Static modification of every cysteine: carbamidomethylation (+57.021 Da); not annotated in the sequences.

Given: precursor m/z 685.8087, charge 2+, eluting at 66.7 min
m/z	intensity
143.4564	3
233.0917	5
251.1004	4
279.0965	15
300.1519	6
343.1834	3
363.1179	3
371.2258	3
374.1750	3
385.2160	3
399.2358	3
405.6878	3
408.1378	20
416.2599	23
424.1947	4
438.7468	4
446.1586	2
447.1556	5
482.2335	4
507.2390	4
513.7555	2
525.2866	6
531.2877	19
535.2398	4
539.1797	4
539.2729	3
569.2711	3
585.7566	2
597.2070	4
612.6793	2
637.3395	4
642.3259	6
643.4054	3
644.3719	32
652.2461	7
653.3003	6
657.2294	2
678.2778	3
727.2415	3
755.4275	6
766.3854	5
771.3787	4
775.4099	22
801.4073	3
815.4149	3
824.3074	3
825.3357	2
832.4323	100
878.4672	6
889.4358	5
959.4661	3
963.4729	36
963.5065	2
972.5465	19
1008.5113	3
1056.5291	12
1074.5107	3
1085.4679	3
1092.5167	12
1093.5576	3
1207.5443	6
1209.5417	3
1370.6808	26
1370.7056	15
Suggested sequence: YDEMGMLDAVAR 99%
Modified residues: none; Chemical formula: C57H91N15O20S2; Theoretical neutral mass: 1369.6006 Da; Mass error: +1.6 ppm; Share of listed intensity explained: 56%; Bonds covered: 8 of 11; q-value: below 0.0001; Source protein: Pro-cathepsin H (ctsh, A0A060YPS5); Residues: 227-238; Observed mass: 1369.603 Da; Order not fixed by the main ion series: A9-R12
Identified fragments:
251.1004: a2
279.0965: b2
399.2358: y4-NH3
408.1378: b3
416.2599: y4
531.2877: y5
539.1797: b4
644.3719: y6
727.2415: b6
775.4099: y7
832.4323: y8
963.4729: y9
1074.5107: y10-H2O
1092.5167: y10
1207.5443: y11

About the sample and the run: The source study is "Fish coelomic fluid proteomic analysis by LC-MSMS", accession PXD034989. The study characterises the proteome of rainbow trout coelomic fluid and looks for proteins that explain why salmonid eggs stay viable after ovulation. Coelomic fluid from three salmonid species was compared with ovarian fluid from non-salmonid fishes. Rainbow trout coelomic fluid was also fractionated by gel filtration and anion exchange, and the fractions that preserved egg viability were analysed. Digestion was done with trypsin. Note that the instrument was timsTOF Pro.